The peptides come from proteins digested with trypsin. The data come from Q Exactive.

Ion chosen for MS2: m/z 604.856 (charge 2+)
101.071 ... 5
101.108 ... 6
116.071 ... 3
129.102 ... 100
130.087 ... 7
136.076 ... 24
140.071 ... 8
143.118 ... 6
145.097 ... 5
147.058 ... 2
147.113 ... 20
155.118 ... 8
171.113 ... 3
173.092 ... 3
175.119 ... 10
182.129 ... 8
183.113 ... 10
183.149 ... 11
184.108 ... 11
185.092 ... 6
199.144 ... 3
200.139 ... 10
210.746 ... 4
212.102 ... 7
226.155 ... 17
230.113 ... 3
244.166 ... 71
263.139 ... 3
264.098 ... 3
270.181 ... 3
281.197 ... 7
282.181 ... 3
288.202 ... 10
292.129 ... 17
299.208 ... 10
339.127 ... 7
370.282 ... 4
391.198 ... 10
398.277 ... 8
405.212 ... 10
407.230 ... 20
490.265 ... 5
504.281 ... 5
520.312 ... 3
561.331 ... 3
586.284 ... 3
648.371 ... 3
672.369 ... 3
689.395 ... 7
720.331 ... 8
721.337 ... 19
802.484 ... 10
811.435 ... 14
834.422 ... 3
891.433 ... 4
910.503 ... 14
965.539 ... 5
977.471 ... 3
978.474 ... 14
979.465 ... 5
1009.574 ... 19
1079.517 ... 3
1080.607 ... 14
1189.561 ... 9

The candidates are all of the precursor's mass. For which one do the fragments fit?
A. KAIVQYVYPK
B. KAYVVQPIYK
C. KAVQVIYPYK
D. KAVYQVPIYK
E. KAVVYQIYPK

Select E (KAVVYQIYPK).

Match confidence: 99%
Peak assignments: y1+ at 147.113; y2+ at 244.166; y3+ at 407.230; y4+ at 520.312; y5+ at 648.371; y6+ at 811.435; y7+ at 910.503; y8+ at 1009.574; y9+ at 1080.607; b2+ at 200.139; b3+ at 299.208; b4+ at 398.277; b6+ at 689.395; b7+ at 802.484; b8+ at 965.539; y1-H2O+ at 129.102; y1-NH3+ at 130.087; y2-H2O+ at 226.155; b2-H2O+ at 182.129; b2-NH3+ at 183.113; b3-H2O+ at 281.197; b3-NH3+ at 282.181; b6-NH3+ at 672.369; a1+ at 101.108; a4+ at 370.282; int AV-CO at 143.118; int AV at 171.113; int VV at 199.144; int VY at 263.139; int AVV at 270.181; int YQ at 292.129; int VYQ at 391.198; int YQI at 405.212; int VVYQ at 490.265; int VYQI at 504.281; Imm-Q at 101.071; Imm-Y at 136.076